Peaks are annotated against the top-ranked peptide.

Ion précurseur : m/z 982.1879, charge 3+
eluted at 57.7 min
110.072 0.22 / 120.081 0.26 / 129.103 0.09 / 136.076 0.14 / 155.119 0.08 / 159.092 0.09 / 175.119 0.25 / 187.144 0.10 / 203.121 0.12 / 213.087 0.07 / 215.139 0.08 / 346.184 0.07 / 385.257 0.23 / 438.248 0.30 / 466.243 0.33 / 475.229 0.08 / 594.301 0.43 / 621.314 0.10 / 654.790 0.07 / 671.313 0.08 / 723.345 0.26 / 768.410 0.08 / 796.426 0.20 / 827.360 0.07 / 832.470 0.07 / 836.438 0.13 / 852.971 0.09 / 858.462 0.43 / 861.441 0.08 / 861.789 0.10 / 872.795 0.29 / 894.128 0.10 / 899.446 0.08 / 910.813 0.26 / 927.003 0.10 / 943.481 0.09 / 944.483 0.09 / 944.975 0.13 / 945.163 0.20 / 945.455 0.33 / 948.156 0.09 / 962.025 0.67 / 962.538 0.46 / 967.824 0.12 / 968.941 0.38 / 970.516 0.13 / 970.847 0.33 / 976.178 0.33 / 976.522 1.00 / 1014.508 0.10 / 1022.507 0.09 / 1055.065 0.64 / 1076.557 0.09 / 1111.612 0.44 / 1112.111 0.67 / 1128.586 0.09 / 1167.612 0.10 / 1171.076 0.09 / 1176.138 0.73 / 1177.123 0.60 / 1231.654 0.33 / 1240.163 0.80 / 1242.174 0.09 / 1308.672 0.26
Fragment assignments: 175.119 = y1 +R, 346.184 = y3 +GN, 475.229 = y4 +E, 796.426 = y14^2+, 852.971 = y15^2+ +I, 962.025 = y17^2+ +AF, 1055.065 = y18^2+ +W, 1111.612 = y19^2+ +L, 1176.138 = y20^2+ +E, 1240.163 = y21^2+ +Q, 1308.672 = y22^2+ +H, 872.795 = y22^3+, 910.813 = y23^3+ +N, 215.139 = b2 +LT, 466.243 = b4 +NH, 594.301 = b5 +Q, 723.345 = b6 +E, 836.438 = b7 +L, 1022.507 = b8 +W, 1076.557 = y9-NH3, 1167.612 = y20-NH3^2+, 1231.654 = y21-NH3^2+, 768.410 = b13-H2O^2+, 187.144 = a2, 438.248 = a4, 976.178 = precursor-H2O^3+, 976.522 = precursor-NH3^3+, 110.072 = Imm-H, 120.081 = Imm-F, 136.076 = Imm-Y, 159.092 = Imm-W, 1112.111 = y19^2+ iso1
Candidate: LTNHQELWAFIVTNLASVYIREGNR 99%
PTMs: none; Theoretical neutral mass: 2943.5355 Da; Mass error: +2.2 ppm; Intensity explained: 65%; From protein: MAU2 chromatid cohesion factor homolog (MAU2, Q9Y6X3)

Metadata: The biological source of the sample is Homo sapiens. The protein sample was treated with trypsin for digestion. Fragmentation method: HCD.